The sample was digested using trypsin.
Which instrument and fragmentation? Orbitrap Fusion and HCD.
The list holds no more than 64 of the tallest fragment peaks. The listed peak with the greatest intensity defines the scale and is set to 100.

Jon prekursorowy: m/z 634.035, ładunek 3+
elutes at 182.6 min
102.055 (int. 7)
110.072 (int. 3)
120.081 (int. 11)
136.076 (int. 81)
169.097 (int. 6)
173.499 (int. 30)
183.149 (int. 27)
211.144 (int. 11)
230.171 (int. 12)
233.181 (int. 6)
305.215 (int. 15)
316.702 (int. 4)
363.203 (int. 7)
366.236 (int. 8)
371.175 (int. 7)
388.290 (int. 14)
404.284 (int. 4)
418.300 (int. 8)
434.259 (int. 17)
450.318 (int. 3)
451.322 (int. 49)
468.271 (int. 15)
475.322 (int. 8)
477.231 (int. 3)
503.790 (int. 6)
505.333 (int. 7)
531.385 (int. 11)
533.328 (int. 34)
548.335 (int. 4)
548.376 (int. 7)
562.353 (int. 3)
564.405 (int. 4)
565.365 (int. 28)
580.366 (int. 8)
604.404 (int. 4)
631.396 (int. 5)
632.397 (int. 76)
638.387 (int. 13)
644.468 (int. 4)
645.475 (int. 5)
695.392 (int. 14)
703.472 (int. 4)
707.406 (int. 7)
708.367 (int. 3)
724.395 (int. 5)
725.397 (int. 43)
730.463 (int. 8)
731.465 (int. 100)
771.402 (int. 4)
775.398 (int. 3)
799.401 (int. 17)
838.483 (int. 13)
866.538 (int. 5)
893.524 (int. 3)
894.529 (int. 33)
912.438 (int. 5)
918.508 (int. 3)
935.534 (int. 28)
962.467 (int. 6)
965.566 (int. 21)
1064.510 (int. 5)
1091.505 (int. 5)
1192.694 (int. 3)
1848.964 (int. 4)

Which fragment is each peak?
imm(E) (102.055), imm(Y) (136.076), AP internal (169.097), PL-CO internal (183.149), PL internal (211.144), intact tag (305.215), y3^2+ (363.203), PLC[Carbamidomethyl] internal (371.175), b1 (434.259), y1 (451.322), y5^2+ (468.271), y6^2+ (503.790), a2 (505.333), b2 (533.328), y2-NH3 (548.335), y2 (565.365), a3 (604.404), b3 (632.397), a4 (703.472), y3-NH3 (708.367), y3 (725.397), b4 (731.465), y4 (838.483), a5 (866.538), b5 (894.529), y5-NH3 (918.508), y5 (935.534), b6 (965.566)

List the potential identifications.
[TMTpro]-EVVVYAPLC[Carbamidomethyl]NK[TMTpro] (0.99)

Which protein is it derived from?
Lymphocyte-specific helicase (Hells, Q60848), residues 448 to 458.

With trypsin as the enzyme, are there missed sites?
No missed sites.

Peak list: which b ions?
b1, b2, b3, b4, b5 and b6.